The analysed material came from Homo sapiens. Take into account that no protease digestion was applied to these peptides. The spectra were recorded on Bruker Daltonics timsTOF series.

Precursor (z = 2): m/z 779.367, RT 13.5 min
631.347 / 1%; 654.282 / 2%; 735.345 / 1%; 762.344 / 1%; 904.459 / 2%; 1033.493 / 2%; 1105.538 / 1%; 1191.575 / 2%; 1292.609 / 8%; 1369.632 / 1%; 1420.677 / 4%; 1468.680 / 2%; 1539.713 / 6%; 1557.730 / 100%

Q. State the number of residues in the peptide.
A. It has 15 residues.

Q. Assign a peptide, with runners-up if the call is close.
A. HQTSAESWGTGRAVA, confident, 99%

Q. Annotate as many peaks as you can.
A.
  631.35 y7
  904.46 y9
  1033.49 y10
  1191.58 y12
  1292.61 y13
  1420.68 y14
  654.28 b6
  1369.63 b13
  1468.68 b14
  1557.73 precursor